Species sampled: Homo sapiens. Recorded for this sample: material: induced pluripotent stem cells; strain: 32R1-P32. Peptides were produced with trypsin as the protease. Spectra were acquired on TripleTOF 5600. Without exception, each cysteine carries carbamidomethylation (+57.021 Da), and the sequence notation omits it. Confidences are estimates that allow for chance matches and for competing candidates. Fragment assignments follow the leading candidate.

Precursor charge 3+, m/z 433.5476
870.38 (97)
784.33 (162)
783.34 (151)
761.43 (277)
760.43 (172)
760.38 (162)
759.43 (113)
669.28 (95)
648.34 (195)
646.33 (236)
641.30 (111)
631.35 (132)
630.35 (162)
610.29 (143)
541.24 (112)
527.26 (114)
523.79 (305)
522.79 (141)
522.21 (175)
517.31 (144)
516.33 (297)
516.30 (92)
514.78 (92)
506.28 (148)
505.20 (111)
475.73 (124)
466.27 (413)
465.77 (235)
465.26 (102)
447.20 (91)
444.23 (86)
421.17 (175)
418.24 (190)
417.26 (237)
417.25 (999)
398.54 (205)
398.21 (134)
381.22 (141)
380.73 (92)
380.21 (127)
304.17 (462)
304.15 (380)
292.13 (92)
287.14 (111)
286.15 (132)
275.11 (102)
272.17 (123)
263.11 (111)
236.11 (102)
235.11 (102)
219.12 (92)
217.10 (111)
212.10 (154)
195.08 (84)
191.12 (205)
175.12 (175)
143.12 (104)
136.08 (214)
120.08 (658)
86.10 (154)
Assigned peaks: 175.12 is y1; 417.25 is y3; 630.35 is y5; 292.13 is b2; 421.17 is b3; 522.21 is b4; 669.28 is b5; 783.34 is b6; 286.15 is y2-18; 287.14 is y2-17; 760.38 is y6-17; 380.21 is y6-18^2; 275.11 is b2-17; 505.20 is b4-17; 86.10 is imm L/I; 120.08 is imm F; 136.08 is imm Y
Best candidate: YQETFNVIER - near certain, 99%
Calculated monoisotopic mass: 1297.6303 Da; Precursor error: -7.1 ppm; Explained intensity: 35%; Bonds covered: 7 of 9; From protein: Delta(3,5)-Delta(2,4)-dienoyl-CoA isomerase, mitochondrial (ECH1, Q13011); Protein's organism: Homo sapiens